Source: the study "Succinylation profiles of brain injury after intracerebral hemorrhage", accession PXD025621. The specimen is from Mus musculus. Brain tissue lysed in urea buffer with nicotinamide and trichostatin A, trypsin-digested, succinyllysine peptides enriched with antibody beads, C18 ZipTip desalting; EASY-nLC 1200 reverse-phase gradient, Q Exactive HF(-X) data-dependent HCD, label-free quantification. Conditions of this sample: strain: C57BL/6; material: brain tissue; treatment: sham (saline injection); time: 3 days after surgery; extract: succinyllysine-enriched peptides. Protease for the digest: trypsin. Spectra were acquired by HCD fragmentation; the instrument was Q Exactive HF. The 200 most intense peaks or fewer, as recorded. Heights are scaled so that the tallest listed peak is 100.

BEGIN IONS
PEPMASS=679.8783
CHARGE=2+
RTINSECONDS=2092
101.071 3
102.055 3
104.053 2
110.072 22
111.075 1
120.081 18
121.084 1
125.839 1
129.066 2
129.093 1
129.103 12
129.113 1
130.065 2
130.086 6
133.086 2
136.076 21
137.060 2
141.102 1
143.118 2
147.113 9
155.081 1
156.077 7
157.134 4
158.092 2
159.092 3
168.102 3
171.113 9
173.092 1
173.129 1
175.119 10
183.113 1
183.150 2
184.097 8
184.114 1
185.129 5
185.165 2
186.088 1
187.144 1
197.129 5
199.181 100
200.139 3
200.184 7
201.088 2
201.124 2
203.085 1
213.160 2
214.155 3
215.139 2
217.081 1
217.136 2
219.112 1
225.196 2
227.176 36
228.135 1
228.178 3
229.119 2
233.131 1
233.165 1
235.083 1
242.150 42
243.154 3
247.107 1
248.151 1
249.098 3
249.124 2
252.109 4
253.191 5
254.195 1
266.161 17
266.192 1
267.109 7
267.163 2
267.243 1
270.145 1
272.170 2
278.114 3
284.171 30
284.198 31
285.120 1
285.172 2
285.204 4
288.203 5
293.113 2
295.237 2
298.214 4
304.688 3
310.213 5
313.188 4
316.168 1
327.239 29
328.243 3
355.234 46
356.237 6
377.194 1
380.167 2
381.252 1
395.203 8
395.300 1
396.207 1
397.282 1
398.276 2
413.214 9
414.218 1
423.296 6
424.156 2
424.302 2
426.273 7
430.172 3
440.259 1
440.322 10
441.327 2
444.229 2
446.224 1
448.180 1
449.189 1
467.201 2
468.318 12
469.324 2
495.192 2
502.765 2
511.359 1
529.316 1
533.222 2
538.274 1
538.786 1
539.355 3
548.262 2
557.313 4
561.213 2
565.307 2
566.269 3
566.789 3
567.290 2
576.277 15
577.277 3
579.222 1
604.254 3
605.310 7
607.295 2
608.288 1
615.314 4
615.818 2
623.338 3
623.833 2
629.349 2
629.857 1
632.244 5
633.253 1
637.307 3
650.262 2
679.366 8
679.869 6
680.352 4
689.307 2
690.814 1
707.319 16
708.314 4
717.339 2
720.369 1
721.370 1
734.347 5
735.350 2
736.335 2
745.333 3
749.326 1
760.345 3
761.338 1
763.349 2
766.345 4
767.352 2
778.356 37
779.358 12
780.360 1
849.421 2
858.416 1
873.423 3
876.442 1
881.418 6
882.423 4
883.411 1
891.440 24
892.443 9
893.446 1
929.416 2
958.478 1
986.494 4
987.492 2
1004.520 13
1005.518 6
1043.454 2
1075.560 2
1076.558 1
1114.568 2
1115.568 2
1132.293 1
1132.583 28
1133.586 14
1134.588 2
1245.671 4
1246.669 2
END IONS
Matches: {"LLQIIK[Succinyl]TC[Carbamidomethyl]NR": "99%"}
Mods: succinylation on K6 and carbamidomethylation on C8
Mass error: +2.4 ppm
Bonds covered: 7 of 9
Protein: Cilia and flagella associated protein 99 (Cfap99, A0A140LIX9)
Protein positions: 229-238
Protein's organism: Mus musculus
Residues whose order the peaks leave open: K6-T7, C8-N9
Peak annotations: y1 = 175.119, y3 = 449.189, y5 = 778.356, y6 = 891.440, y6++ = 446.224, y7 = 1004.520, y7++ = 502.765, y8 = 1132.583, y8++ = 566.789, y9 = 1245.671, y9++ = 623.338, b2 = 227.176, b3 = 355.234, b4 = 468.318, y1-NH3 = 158.092, y4-NH3 = 533.222, y5-H2O = 760.345, y5-NH3 = 761.338, y6-H2O = 873.423, y7-H2O = 986.494, y8-H2O = 1114.568, a2 = 199.181, a3 = 327.239, a4 = 440.322, int(LQ-CO) = 214.155, int(LQ) = 242.150, Imm-Q = 101.071, Imm-R = 129.113, a2 isotope = 200.184, b2 isotope = 228.178, int(LQ) isotope = 243.154, a3 isotope = 328.243, b3 isotope = 356.237, a4 isotope = 441.327, b4 isotope = 469.324, y8++ isotope = 567.290, y5 isotope = 779.358, y5 2nd isotope = 780.360, y6 isotope = 892.443, y6 2nd isotope = 893.446, y7-H2O isotope = 987.492, y7 isotope = 1005.518, y8-H2O isotope = 1115.568, y8 isotope = 1133.586, y8 2nd isotope = 1134.588, y9 isotope = 1246.669